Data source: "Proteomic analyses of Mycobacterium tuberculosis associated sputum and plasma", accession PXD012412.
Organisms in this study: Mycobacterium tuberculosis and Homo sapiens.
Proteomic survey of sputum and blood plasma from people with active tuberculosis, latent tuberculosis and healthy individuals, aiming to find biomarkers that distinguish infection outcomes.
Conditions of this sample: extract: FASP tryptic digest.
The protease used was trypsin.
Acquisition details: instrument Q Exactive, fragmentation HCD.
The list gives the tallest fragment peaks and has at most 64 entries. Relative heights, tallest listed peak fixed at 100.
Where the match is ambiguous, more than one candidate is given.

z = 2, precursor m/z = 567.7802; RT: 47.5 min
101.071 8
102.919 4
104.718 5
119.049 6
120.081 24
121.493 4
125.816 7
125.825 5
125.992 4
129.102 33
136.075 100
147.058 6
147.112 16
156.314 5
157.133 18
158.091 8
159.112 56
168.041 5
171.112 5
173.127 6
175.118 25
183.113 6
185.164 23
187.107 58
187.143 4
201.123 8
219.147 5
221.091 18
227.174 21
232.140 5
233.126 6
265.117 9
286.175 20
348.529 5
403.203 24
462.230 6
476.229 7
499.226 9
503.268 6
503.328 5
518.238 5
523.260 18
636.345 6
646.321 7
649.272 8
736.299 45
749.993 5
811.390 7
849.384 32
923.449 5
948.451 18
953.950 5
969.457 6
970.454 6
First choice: SVVLSMDNNR [99%]
Modified residues: none
Intensity explained: 38%
Peptide ends: one end was not made by the enzyme
Residues whose order the peaks leave open: S1-V2, M6-D7
Peaks accounted for:
101.071 8 ?
102.919 4 ?
104.718 5 ?
119.049 6 ?
120.081 24 ?
121.493 4 ?
125.816 7 ?
125.825 5 ?
125.992 4 ?
129.102 33 ?
136.075 100 ?
147.058 6 ?
147.112 16 ?
156.314 5 ?
157.133 18 ?
158.091 8 y1-NH3
159.112 56 a2
168.041 5 ?
171.112 5 ?
173.127 6 ?
175.118 25 y1
183.113 6 ?
185.164 23 ?
187.107 58 b2
187.143 4 ?
201.123 8 ?
219.147 5 ?
221.091 18 ?
227.174 21 ?
232.140 5 ?
233.126 6 ?
265.117 9 ?
286.175 20 b3
348.529 5 ?
403.203 24 y3
462.230 6 ?
476.229 7 ?
499.226 9 ?
503.268 6 ?
503.328 5 ?
518.238 5 ?
523.260 18 ?
636.345 6 ?
646.321 7 ?
649.272 8 y5
736.299 45 y6
749.993 5 ?
811.390 7 ?
849.384 32 y7
923.449 5 ?
948.451 18 y8
953.950 5 ?
969.457 6 ?
970.454 6 ?